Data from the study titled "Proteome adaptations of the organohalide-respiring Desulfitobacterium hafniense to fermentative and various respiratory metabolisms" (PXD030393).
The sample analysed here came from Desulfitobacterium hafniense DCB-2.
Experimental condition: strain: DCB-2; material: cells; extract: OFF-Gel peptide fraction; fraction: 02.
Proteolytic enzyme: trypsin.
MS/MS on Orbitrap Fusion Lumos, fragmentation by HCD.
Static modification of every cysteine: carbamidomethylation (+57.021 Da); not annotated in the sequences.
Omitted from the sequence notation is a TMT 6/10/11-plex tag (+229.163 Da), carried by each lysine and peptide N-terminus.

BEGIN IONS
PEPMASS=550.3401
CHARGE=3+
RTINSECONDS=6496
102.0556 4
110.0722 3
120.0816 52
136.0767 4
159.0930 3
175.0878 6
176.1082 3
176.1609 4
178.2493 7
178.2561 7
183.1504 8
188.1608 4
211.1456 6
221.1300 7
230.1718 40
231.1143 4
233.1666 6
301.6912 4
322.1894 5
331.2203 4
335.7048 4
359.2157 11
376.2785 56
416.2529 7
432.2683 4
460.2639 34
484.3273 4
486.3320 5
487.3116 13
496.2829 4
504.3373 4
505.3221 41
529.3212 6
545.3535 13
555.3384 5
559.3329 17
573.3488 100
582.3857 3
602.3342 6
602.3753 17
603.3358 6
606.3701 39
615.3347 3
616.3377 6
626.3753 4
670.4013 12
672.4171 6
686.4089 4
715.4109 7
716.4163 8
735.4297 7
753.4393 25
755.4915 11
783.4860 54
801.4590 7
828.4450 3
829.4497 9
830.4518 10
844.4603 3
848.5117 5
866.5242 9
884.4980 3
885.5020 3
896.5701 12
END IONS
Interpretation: ETIPILFTEK
Est. probability: 99%
Modifications: only the fixed ones; Formula: C72[13C]8H131N13[15N]2O21; Precursor mass error: +8.0 ppm; Intensity explained: 72%; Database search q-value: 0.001; Protein: Putative cell wall binding repeat 2-containing protein (Dhaf_2312, B8FTA9); Precursor neutral mass: 1647.998 Da; Residues the ladder does not order: none
Fragment ions: 102.06 = immonium E, 120.08 = immonium F, 183.15 = IP-CO internal, 211.15 = IP internal, 230.17 = whole tag, 331.22 = a1, 359.22 = b1, 376.28 = y1, 432.27 = a2, 460.26 = b2, 487.31 = y2-H2O, 505.32 = y2, 545.35 = a3, 555.34 = b3-H2O, 573.35 = b3, 606.37 = y3, 670.40 = b4, 735.43 = y4-H2O, 753.44 = y4, 755.49 = a5, 783.49 = b5, 848.51 = y5-H2O, 866.52 = y5, 896.57 = b6